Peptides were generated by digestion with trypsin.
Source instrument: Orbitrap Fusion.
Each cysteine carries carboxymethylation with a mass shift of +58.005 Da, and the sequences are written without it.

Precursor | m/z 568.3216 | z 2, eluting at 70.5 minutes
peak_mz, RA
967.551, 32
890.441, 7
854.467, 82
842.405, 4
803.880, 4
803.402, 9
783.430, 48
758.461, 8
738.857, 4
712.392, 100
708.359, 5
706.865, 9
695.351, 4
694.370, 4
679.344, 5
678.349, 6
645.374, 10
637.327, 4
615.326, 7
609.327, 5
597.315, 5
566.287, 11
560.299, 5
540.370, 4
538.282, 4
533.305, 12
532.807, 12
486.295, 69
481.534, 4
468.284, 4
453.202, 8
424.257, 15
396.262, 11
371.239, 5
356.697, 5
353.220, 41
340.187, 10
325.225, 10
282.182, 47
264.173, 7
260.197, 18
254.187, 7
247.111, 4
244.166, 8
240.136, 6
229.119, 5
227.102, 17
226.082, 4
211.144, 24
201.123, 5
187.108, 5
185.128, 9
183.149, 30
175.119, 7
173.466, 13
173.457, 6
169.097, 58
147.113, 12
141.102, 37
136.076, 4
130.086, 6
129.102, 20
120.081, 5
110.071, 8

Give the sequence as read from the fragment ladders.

The precursor is at m/z 568.3216, its charge is 2+, and its neutral mass is 1134.629 Da.

The y ions, taken from the C-terminus, build up from water plus a proton (19.018):
y1 147.113: +128.095 = K
y2 260.197: +113.084 = L/I
y4 486.295: +226.098 = a gap that could be E + P
y5 615.326: +129.031 = E
y6 712.392: +97.066 = P
y7 783.430: +71.038 = A
y8 854.467: +71.037 = A
y9 967.551: +113.084 = L/I
Intact peptide (MH+) less the final y ion: 168.08 = a gap that could be A + P

The b series goes from the N-terminus, and its starting value is a proton (1.007):
b2 169.097: +168.090 = a gap that could be A + P
b3 282.182: +113.085 = L/I
b4 353.220: +71.038 = A
b5 424.257: +71.037 = A

What the steps support is [gap 168.090]LAAPE[gap 226.098]LK; they leave the rest open. Any L could be I.

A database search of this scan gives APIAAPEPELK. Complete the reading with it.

168.090: AP, 168.090 by calculation
226.098: PE, 226.095 by calculation
Whole peptide: calculated 1134.628 Da, measured 1134.629.

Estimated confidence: secure
Fragment annotation: 129.10: y(1)-H2O | 130.09: y(1)-NH3 | 141.10: a(2) | 147.11: y(1) | 169.10: b(2) | 183.15: int PI-CO | 185.13: int IA | 211.14: int PI | 227.10: int PE | 240.14: int AAP | 254.19: a(3) | 260.20: y(2) | 264.17: b(3)-H2O | 282.18: b(3) | 325.23: a(4) | 340.19: int PEL | 353.22: b(4) | 356.70: y(6) 2+ | 396.26: a(5) | 424.26: b(5) | 453.20: int PEPE | 468.28: y(4)-H2O | 486.30: y(4) | 532.81: y(10) 2+ | 533.31: y(10) 2+ 13C | 566.29: int PEPEL | 597.32: y(5)-H2O | 615.33: y(5) | 694.37: y(6)-H2O | 695.35: y(6)-NH3 | 712.39: y(6) | 783.43: y(7) | 854.47: y(8) | 967.55: y(9)